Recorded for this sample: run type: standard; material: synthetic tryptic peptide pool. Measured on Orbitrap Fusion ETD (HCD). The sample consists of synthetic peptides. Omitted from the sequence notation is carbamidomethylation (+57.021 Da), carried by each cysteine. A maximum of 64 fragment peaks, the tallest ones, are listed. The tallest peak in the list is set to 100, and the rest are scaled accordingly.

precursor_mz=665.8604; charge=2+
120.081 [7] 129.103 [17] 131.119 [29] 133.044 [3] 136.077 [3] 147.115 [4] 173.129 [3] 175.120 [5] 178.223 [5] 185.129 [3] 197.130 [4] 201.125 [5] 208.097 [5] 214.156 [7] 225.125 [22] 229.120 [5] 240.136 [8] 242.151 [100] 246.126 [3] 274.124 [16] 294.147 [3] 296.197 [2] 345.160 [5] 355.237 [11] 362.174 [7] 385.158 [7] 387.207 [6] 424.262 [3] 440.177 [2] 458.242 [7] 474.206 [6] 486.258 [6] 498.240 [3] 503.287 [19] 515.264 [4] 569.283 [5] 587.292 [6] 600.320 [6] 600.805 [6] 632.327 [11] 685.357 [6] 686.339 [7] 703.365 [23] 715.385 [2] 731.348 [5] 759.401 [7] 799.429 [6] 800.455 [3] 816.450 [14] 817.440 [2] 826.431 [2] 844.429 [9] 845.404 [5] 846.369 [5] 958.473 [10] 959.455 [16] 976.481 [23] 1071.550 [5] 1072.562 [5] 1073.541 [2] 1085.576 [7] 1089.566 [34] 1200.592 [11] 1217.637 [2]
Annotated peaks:
503.287 y4
632.327 y5 +E
703.365 y6 +A
816.450 y7 +L
976.481 y8 +C
1089.566 y9 +L
1217.637 y10 +Q
242.151 b2 +LQ
355.237 b3 +L
515.264 b4 +C
1085.576 b9
600.320 b10++ +N
229.120 y2-NH3
486.258 y4-NH3
685.357 y6-H2O
686.339 y6-NH3
799.429 y7-NH3
958.473 y8-H2O
959.455 y8-NH3
1071.550 y9-H2O
1200.592 y10-NH3
600.805 y10-NH3++
225.125 b2-NH3
498.240 b4-NH3
214.156 a2
185.129 int LA
246.126 int LC-CO
274.124 int LC
345.160 int CLA
387.207 int LCL
458.242 int LCLA
474.206 int CLAE
133.044 imm C(cam)
817.440 y7 iso1
1072.562 y9-H2O iso1
Match: LQLCLAEKENL
Probability correct: 0.99
Close rivals: none found
Modified residues: only the fixed ones
Formula: C57H99N15O19S
Calculated mass: 1329.6962 Da
Error: +7.5 ppm
Backbone bonds with an ion: 9 of 10
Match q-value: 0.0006
Precursor neutral mass: 1329.706 Da
Termini: one end was not made by the enzyme
Order not shown by the fragments: K8-E9